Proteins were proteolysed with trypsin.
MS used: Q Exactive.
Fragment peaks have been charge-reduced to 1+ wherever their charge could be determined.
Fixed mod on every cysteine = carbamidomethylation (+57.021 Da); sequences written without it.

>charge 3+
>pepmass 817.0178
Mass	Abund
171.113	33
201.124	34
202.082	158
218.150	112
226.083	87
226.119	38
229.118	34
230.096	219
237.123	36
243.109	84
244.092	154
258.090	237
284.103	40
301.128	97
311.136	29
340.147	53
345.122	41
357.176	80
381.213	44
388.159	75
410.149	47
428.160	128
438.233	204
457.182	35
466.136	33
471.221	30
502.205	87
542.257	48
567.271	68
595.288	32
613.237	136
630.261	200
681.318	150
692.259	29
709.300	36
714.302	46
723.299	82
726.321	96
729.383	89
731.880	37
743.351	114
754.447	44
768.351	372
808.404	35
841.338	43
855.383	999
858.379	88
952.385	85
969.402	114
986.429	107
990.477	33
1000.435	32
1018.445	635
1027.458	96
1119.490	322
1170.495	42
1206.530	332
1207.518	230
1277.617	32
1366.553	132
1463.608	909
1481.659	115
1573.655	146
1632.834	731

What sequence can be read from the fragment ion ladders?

Precursor at m/z 817.0178 and 3+, hence neutral mass 2448.032 Da.

y series, read from the C-terminus, beginning at water plus a proton (19.018):
y2 218.150: +199.132 = perhaps A + K (order unknown)
y3 381.213: +163.063 = Y
y4 438.233: +57.020 = G
y5 567.271: +129.038 = E
y6 681.318: +114.047 = N
y7 768.351: +87.033 = S
y8 855.383: +87.032 = S
y9 1018.445: +163.062 = Y
y10 1119.490: +101.045 = T
y11 1206.530: +87.040 = S
y12 1366.553: +160.023 = C(+57.02)
y13 1463.608: +97.055 = P
Remaining mass between the last y ion and MH+: 985.43 = a gap, left open

From the N-terminus, the b series, with one proton (1.007) as its origin:
b2 202.082: +201.075 = perhaps N + S (order unknown)
b3 388.159: +186.077 = W
b4 502.205: +114.046 = N
b5 630.261: +128.056 = Q
b6 743.351: +113.090 = L/I
b7 858.379: +115.028 = D
b8 986.429: +128.050 = Q

Reading, N- to C-terminus: <gap 201.075>WNQLDQPCSTYSSNEGY<gap 199.132> (unresolved stretches are given as masses). L = Leu or Ile.

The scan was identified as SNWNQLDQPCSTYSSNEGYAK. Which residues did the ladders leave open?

201.075 = SN (calculated 201.075)
199.132 = AK (calculated 199.132)
The peptide's calculated mass is 2448.029 Da.

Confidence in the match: 0.99
Matched peaks:
201.12	y2-NH3
202.08	b2
218.15	y2
226.12	int(QP)
229.12	int(LD)
230.10	int(PC-CO)
243.11	int(NQ)
244.09	int(DQ)
258.09	int(PC)
301.13	int(NW)
345.12	int(PCS)
357.18	int(QLD)
381.21	y3
388.16	b3
438.23	y4
471.22	int(NQLD)
502.21	b4
567.27	y5
613.24	b5-NH3
630.26	b5
681.32	y6
723.30	y13-H2O^2+
726.32	b6-NH3
743.35	b6
768.35	y7
841.34	b7-NH3
855.38	y8
858.38	b7
969.40	b8-NH3
986.43	b8
1000.44	y9-H2O
1018.45	y9
1119.49	y10
1206.53	y11
1366.55	y12
1463.61	y13
1573.66	y14-H2O